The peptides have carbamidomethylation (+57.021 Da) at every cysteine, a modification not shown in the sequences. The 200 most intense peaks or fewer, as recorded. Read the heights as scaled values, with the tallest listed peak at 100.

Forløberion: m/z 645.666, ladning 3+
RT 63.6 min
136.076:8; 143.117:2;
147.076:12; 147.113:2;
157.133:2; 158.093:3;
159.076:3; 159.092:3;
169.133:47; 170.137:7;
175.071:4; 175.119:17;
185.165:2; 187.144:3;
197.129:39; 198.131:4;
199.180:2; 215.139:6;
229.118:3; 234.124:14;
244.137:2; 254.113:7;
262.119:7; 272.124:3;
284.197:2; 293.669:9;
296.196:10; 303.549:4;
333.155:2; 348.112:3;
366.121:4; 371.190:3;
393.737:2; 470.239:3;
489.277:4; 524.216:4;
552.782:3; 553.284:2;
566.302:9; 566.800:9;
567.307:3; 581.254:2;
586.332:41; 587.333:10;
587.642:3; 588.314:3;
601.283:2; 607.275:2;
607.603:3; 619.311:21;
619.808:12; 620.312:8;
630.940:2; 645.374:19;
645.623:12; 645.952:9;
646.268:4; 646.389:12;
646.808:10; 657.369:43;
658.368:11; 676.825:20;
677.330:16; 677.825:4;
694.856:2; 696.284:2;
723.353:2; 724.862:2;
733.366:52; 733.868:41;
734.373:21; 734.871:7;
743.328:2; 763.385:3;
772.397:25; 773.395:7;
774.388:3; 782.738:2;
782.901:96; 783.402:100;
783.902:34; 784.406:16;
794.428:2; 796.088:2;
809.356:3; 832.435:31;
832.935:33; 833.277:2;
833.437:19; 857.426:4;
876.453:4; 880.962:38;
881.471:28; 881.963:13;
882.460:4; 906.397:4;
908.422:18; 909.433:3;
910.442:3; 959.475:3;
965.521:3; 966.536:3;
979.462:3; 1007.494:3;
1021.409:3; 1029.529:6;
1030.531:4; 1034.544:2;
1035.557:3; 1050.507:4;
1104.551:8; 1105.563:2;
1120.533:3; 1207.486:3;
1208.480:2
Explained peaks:
mz,ion
175.119,y1 +R
489.277,y4 +SNL
586.332,y5 +P
293.669,y5^2
657.369,y6 +A
772.397,y7 +D
676.825,y13^2
733.366,y14^2 +I
782.901,y15^2 +V
832.435,y16^2 +V
880.962,y17^2 +P
587.642,y17^3
175.071,b2 +SS
272.124,b3 +P
371.190,b4 +V
979.462,b10
1050.507,b11 +A
158.093,y1-NH3
774.388,y15-NH3^2
254.113,b3-H2O
147.076,a2
159.076,AS internal
169.133,PV-CO internal
197.129,PV internal
229.118,ID internal
296.196,PVV internal
170.137,PV-CO internal 13C
198.131,PV internal 13C
587.333,y5 13C
658.368,y6 13C
677.330,y13^2 13C
677.825,y13^2 13C2
733.868,y14^2 13C
734.373,y14^2 13C2
734.871,y14^2 13C3
773.395,y7 13C
783.402,y15^2 13C
783.902,y15^2 13C2
784.406,y15^2 13C3
832.935,y16^2 13C
833.437,y16^2 13C2
881.471,y17^2 13C
Leading candidate: SSPVVIDASTAIDAPSNLR, carrying a sodium ion in place of a proton (+21.982 Da) at an undetermined site
Certainty: probable, 90%
Species: Homo sapiens
Observed mass: 1933.976 Da

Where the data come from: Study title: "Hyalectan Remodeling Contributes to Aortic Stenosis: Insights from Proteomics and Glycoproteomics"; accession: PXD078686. Sampled organism(s): Homo sapiens. Sample conditions: material: aortic valve leaflet; extract: 4 M guanidine hydrochloride extract (core matrisome), deglycosylated. The digestion used trypsin. Note that the data were acquired on Q Exactive HF with HCD fragmentation.